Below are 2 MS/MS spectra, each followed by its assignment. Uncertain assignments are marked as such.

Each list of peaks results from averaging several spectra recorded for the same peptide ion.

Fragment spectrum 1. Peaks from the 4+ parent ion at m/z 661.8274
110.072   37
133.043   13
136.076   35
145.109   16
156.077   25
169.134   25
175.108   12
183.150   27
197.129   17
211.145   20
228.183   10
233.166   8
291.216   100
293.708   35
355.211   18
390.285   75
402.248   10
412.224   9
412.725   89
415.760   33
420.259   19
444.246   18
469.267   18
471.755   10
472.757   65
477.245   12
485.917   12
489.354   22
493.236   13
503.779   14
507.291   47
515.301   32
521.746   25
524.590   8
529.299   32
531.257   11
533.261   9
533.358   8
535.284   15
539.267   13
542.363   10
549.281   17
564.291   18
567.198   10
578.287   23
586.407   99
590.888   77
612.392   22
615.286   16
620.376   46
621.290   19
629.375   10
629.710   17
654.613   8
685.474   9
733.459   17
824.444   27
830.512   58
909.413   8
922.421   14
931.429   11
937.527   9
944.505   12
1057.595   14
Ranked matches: {"[iTRAQ4plex]-K[iTRAQ4plex]YEDIC[Carbamidomethyl]PTS[Phospho]HNMDVPVVK[iTRAQ4plex]": 0.75, "[iTRAQ4plex]-K[iTRAQ4plex]YEDIC[Carbamidomethyl]PT[Phospho]SHNMDVPVVK[iTRAQ4plex]": 0.25}
These differ only in where the modification sits.
Fragment annotation, assuming the first: immonium H = 110.072, immonium C(cam) = 133.043, immonium Y = 136.076, intact tag = 145.109, y1 = 291.216, y4++ = 293.708, b3++ = 355.211, y2 = 390.285, b4++ = 412.725, b5++ = 469.267, y3 = 489.354, b6++ = 549.281, y4 = 586.407, y5 = 685.474, b4 = 824.444, b13-H3PO4++ = 931.429, b5 = 937.527

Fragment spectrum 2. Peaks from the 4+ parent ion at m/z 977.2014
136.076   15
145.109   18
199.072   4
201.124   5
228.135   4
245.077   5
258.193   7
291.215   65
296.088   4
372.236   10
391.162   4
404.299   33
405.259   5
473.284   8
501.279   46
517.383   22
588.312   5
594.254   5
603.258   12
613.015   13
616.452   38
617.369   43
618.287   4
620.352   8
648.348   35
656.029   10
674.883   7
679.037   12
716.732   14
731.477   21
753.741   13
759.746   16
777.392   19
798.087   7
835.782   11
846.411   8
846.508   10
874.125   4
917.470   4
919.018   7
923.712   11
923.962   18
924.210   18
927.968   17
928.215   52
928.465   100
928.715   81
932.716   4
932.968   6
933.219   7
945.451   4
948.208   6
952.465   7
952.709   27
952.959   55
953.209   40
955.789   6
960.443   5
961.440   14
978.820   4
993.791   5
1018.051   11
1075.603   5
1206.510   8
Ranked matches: {"[iTRAQ4plex]-LNEFES[Phospho]DEDIDELS[Phospho]ESK[iTRAQ4plex]EDK[iTRAQ4plex]DDDVLIK[iTRAQ4plex]": 0.80, "[iTRAQ4plex]-LNEFES[Phospho]DEDIDELSES[Phospho]K[iTRAQ4plex]EDK[iTRAQ4plex]DDDVLIK[iTRAQ4plex]": 0.20}
These differ only in where the modification sits.
Fragment annotation, assuming the first: intact tag = 145.109, int DE = 245.077, b1 = 258.193, y1 = 291.215, b2 = 372.236, int NEF = 391.162, y2 = 404.299, a3 = 473.284, b3 = 501.279, y3 = 517.383, y12+++ = 613.015, y4 = 616.452, y8++ = 617.369, int DK[iTRAQ4plex]DD = 618.287, a4 = 620.352, b4 = 648.348, y13+++ = 656.029, y9++ = 674.883, y5 = 731.477, b5 = 777.392, b6-H3PO4 = 846.411, y6 = 846.508, y12++ = 919.018, p-H3PO4++++ = 952.709, p-H3PO4++++ M+1 = 952.959, p-H3PO4++++ M+2 = 953.209, b7-H3PO4 = 961.440, y14-H3PO4++ = 1018.051

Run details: Organism of origin: Plasmodium falciparum. For these spectra the fragmentation method was HCD.